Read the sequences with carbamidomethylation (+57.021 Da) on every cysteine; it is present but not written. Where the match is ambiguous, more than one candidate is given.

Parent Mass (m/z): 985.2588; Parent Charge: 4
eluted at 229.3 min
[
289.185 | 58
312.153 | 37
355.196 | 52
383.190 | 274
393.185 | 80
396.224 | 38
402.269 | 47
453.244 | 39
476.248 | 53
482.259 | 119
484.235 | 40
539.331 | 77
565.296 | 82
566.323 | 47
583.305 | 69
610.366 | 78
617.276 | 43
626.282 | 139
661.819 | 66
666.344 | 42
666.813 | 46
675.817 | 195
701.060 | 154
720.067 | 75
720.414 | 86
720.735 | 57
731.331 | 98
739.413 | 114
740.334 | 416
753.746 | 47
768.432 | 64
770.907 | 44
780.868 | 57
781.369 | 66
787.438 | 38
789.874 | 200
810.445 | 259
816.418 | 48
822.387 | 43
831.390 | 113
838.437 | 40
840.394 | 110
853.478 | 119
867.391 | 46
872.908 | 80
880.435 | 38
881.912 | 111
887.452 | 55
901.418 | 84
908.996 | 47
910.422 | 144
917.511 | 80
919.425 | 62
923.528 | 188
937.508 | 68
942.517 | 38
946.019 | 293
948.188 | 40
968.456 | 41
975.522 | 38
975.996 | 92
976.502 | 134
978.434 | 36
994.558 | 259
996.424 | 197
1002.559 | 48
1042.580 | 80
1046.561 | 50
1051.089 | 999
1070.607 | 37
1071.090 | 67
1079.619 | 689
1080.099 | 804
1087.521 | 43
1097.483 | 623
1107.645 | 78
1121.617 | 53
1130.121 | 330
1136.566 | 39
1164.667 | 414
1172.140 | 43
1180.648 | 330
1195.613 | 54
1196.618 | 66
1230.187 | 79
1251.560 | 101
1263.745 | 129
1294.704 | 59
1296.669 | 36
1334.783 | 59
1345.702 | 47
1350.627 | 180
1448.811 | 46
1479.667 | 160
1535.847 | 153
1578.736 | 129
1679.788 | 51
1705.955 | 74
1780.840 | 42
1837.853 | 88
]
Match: TPGHPETFETPGVEVTTGPLGQGISNAVGLAIAEAHLAAK (99%)
Modified residues: none
Chemical formula: C174H277N47O57
Share of listed intensity explained: 75%
Backbone bonds with an ion: 29 of 39
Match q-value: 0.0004
Precursor neutral mass: 3937.006 Da
Ions assigned: {"1051.089": "y22++", "1097.483": "b10", "740.334": "b14++", "1164.667": "y12", "1180.648": "y25++", "1130.121": "y24++", "946.019": "y20++", "383.190": "internal PGVE", "810.445": "y8", "994.558": "y10", "789.874": "b15++", "996.424": "b9", "675.817": "b13++", "923.528": "y9", "1350.627": "b13", "1479.667": "b14", "701.060": "y22+++", "1535.847": "y16", "910.422": "b18-H2O++", "626.282": "b12++", "1263.745": "y13", "1578.736": "b15", "482.259": "internal PGVEV", "853.478": "y18++", "739.413": "y7", "831.390": "b16-H2O++", "881.912": "b17-H2O++", "840.394": "b16++", "1251.560": "b12", "731.331": "b14-H2O++", "1837.853": "b18", "1042.580": "y22-NH3++", "917.511": "y19++", "393.185": "b4", "1230.187": "y26++", "1107.645": "y11", "610.366": "y6", "539.331": "y5", "720.067": "y23+++", "1705.955": "y18", "583.305": "internal PGVEVT", "937.508": "y20-NH3++", "1071.090": "y23-NH3++", "781.369": "b15-H2O++ iso1", "768.432": "y16++", "919.425": "b18++", "1334.783": "y14", "1294.704": "y27++", "289.185": "y3", "780.868": "b15-H2O++", "1121.617": "y24-NH3++", "355.196": "internal TPGV", "1679.788": "b16", "1002.559": "y21++", "566.323": "internal PLGQGI", "402.269": "y4", "753.746": "y24+++", "908.996": "y19-NH3++", "867.391": "b8", "1448.811": "y15", "666.813": "b13-H2O++", "617.276": "b12-H2O++", "1172.140": "y25-NH3++", "1780.840": "b17", "453.244": "internal PLGQG", "396.224": "internal PLGQ", "787.438": "y25+++", "1070.607": "y23-H2O++", "978.434": "b9-H2O"}

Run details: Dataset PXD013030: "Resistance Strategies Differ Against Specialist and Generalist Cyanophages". The sample: organism: Synechococcus; treatment: cyanophage infection. Proteolysis was carried out with trypsin. The measurements used Q Exactive as the mass spectrometer and HCD for fragmentation.